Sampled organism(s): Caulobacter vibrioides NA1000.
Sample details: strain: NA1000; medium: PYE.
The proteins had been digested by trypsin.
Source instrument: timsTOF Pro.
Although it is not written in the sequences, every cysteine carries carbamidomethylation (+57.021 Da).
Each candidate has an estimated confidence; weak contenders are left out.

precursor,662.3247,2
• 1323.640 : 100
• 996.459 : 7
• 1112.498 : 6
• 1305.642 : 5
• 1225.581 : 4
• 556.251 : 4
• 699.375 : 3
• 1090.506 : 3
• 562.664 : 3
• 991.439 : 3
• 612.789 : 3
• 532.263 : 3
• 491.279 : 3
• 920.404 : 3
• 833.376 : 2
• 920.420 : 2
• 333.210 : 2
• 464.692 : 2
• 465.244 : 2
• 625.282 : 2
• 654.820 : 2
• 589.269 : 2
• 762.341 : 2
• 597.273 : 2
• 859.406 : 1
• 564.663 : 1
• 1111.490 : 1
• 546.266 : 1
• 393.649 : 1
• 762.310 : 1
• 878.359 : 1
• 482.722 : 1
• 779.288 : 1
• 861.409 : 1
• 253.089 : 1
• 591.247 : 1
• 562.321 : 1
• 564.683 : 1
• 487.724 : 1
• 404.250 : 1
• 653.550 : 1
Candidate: VLDHCHASAVSK
Reliability: 0.99
Elemental formula: C55H90N18O18S | Precursor mass error: -4.0 ppm | Protein: DNA polymerase III subunit gamma/tau (dnaX, A0A0H3C6E2) | Location: 344-355 | Organism: Caulobacter vibrioides | Neutral mass: 1322.635 Da | Order taken from the database: none
What each peak is: 1323.64: parent+, 996.46: y9+, 556.25: y10++, 699.38: y7+, 1090.51: b10+, 991.44: b9+, 612.79: y11++, 491.28: y5+, 920.40: b8+, 833.38: b7+, 333.21: y3+, 465.24: b4+, 625.28: b5+, 589.27: b11++, 762.34: b6+, 859.41: y8+, 1111.49: y10+, 562.32: y6+, 404.25: y4+